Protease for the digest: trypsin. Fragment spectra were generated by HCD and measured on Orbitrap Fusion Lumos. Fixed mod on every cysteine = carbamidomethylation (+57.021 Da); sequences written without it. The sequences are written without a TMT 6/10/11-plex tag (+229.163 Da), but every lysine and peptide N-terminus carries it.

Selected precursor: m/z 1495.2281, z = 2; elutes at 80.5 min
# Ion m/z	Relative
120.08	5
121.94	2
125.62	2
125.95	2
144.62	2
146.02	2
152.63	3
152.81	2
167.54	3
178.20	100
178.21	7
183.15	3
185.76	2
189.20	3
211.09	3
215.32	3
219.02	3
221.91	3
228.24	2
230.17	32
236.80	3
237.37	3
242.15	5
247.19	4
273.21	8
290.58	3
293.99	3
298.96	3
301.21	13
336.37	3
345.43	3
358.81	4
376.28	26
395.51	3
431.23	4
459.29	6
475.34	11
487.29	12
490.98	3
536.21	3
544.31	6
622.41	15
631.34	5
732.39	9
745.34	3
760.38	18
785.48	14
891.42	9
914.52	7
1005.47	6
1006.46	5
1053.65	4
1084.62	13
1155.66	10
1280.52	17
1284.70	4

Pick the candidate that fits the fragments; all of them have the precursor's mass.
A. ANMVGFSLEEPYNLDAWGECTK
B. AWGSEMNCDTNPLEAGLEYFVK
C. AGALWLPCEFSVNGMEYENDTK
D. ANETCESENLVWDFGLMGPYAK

Answer: B, AWGSEMNCDTNPLEAGLEYFVK.

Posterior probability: 0.99
Ion assignments:
Imm-F: 120.08
tag ion: 230.17
AGL internal: 242.15
a1+: 273.21
b1+: 301.21
y1+: 376.28
a2+: 459.29
y2+: 475.34
b2+: 487.29
b3+: 544.31
y3+: 622.41
b4+: 631.34
a5+: 732.39
b5+: 760.38
y4+: 785.48
b6+: 891.42
y5+: 914.52
b7+: 1005.47
y7+: 1084.62
y8+: 1155.66
b9+: 1280.52
y9+: 1284.70